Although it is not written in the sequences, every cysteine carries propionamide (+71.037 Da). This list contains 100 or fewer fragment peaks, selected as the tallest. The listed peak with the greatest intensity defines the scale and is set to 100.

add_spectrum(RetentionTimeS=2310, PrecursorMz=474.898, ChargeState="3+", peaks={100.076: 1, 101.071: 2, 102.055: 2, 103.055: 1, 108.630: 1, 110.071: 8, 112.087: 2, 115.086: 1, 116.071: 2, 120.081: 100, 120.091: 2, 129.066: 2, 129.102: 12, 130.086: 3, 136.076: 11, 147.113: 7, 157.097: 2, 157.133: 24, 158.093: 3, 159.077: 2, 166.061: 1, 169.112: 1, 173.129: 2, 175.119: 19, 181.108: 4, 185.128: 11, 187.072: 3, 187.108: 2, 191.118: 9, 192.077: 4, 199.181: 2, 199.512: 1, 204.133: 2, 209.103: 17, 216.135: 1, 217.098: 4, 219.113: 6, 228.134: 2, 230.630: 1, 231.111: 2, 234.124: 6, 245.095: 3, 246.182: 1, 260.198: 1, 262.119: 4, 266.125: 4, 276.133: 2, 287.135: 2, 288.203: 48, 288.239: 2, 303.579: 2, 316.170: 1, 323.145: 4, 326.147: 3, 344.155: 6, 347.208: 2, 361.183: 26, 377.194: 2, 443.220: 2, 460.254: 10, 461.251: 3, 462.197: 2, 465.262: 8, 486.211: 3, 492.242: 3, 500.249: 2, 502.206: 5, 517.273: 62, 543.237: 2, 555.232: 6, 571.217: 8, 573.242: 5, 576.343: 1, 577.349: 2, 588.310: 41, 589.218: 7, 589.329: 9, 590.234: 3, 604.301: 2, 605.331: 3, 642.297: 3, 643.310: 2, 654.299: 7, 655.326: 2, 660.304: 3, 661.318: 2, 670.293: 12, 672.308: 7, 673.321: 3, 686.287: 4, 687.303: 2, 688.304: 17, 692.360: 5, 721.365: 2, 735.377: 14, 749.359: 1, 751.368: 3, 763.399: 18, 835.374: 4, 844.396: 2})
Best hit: GAGEKAFCAGGDIR - 70%; alternatively GAGEKACFAGGDIR - 25%
Neutral mass: 1421.672 Da
Fragment ions (top candidate): y1 175.119 | y2 288.203 | y4 460.254 | y4^2 230.630 | y5 517.273 | y6 588.310 | b2 129.066 | b5 443.220 | b8 835.374 | y5-NH3 500.249 | b7-H2O 643.310 | a2 101.071 | a3 158.093 | internal GE-CO 159.077 | internal GE 187.072 | internal AF-CO 191.118 | internal AF 219.113 | internal KAF 347.208 | imm(E) 102.055 | imm(R-NH3) 112.087 | imm(F) 120.081

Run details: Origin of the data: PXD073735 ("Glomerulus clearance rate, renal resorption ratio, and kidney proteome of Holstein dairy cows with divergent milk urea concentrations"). Sample species: Bos taurus. Sample conditions: strain: German Holstein; material: kidney cortex and medulla; medium: total mixed ration, 15% crude protein. Digest: trypsin. The data come from Q Exactive HF.